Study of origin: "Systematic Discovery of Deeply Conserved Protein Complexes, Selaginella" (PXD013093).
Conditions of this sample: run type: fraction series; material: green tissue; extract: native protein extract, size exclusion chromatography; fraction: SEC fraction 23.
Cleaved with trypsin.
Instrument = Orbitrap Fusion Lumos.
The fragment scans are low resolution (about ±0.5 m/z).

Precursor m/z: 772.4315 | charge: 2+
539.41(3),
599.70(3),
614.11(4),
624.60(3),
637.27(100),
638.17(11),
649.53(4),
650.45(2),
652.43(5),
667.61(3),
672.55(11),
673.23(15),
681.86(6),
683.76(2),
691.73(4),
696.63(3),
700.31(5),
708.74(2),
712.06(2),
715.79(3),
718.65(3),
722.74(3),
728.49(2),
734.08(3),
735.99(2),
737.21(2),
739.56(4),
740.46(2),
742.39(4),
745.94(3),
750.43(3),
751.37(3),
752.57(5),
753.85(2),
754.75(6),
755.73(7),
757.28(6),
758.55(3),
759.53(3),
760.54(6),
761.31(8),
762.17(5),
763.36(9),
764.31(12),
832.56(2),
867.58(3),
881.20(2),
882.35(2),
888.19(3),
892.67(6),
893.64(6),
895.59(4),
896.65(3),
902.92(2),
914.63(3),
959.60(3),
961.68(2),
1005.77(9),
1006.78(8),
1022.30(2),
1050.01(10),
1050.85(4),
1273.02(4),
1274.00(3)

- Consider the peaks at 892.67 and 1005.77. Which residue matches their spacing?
  It works out to 113.10, which fits leucine or isoleucine (L/I) (residue mass 113.08).

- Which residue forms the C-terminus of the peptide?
  Arginine (R).

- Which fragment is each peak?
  [(649.53, "y5"), (892.67, "y7"), (1005.77, "y8"), (637.27, "y11^2"), (672.55, "y12^2"), (539.41, "b6"), (652.43, "b7"), (895.59, "b9"), (763.36, "prec-18^2"), (650.45, "y5 M+1")]

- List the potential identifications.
  SLAPGIIQDPTIYR - 0.95

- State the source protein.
  Cyanate lyase C-terminal domain-containing protein (SELMODRAFT_123163, D8SRE7), residues 79 to 92; it is shared, with other genes numbering 1.

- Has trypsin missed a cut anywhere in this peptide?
  No, none.